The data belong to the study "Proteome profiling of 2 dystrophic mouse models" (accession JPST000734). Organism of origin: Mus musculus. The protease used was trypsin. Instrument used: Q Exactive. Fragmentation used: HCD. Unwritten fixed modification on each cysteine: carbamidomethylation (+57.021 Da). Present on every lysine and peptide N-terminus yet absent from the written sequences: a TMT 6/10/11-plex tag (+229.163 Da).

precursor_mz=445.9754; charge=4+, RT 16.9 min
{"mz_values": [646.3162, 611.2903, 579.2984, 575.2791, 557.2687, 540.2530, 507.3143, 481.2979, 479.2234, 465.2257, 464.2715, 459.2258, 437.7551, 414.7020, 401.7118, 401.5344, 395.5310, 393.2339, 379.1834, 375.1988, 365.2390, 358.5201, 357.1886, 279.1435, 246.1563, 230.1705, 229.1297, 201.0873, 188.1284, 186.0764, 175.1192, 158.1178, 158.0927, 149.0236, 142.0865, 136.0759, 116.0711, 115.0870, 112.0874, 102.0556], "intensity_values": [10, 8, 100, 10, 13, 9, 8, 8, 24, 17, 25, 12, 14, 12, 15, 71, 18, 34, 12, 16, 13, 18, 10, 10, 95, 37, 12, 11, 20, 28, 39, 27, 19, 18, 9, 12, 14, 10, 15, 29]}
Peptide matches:
* YADERDRAEAEAR, probability 0.99
Modifications: only the fixed ones
Theoretical neutral mass: 1779.8703 Da
Precursor error: +1.2 ppm
Explained intensity: 70%
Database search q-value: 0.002
Source protein: Myosin-11 (Myh11, O08638)
Residues: 1467-1479
Measured neutral mass: 1779.872 Da
Order not fixed by the main ion series: E9-A10
Marked peaks:
y1 +R	175.1192
y2 +A	246.1563
y3 +E	375.1988
y5 +EA	575.2791
y6 +A	646.3162
y7^2+ +R	401.7118
y8^2+ +D	459.2258
y9^3+ +R	358.5201
y10^3+ +E	401.5344
b1 +Y	393.2339
b2 +A	464.2715
b3 +D	579.2984
y1-NH3	158.0927
y2-NH3	229.1297
y3-H2O	357.1886
y5-H2O	557.2687
a1	365.2390
int. AE	201.0873
imm E	102.0556
imm R-NH3	112.0874
imm Y	136.0759
cleaved tag	230.1705